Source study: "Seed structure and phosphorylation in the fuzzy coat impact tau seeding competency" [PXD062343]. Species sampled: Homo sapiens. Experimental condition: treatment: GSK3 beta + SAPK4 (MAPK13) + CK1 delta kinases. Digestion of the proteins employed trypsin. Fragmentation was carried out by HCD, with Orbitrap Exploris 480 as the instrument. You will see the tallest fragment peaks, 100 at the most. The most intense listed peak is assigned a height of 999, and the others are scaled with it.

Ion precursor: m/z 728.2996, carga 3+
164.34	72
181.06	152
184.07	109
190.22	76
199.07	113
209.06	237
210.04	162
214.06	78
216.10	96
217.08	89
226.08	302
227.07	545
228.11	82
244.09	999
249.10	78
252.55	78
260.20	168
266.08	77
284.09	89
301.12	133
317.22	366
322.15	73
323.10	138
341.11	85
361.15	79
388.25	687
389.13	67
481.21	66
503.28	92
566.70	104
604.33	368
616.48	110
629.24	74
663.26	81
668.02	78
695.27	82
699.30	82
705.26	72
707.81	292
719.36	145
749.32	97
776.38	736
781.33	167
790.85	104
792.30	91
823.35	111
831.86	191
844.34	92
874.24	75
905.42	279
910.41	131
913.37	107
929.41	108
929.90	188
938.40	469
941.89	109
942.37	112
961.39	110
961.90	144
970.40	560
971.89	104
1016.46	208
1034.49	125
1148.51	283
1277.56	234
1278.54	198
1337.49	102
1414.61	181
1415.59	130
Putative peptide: DQGGYTM(+15.99)HQ(+0.98)DQEGDTDAGLK
Reliability: 95%
PTMs: oxidation on M7 and deamidation on Q9
Elemental formula: C87H131N25O39S
Monoisotopic mass: 2181.8757 Da
Source protein: Microtubule-associated protein tau (MAPT, P10636)
Residues: 25-44
Order not shown by the fragments: D1-Q2, D10-Q11, L19-K20
Assignments: y2 (260.20), y3 (317.22), y4 (388.25), y5 (503.28), y6 (604.33), y7 (719.36), y8 (776.38), y9 (905.42), y11 (1148.51), y12 (1277.56), y13 (1414.61), y13^2 (707.81), y14^2 (781.33), y15^2 (831.86), y16^2 (913.37), y17^2 (941.89), y18^2 (970.40), b2 (244.09), b3 (301.12), y10-NH3 (1016.46), y13-NH3^2 (699.30), y15-NH3^2 (823.35), y18-CH4SO^2 (938.40), y18-H2O^2 (961.39), y18-NH3^2 (961.90), b2-H2O (226.08), b2-NH3 (227.07), b3-NH3 (284.09), b4-NH3 (341.11), b10-H2O^2 (566.70), a2 (216.10), int. DT-H2O (199.07), int. DT (217.08), int. GDTD (389.13)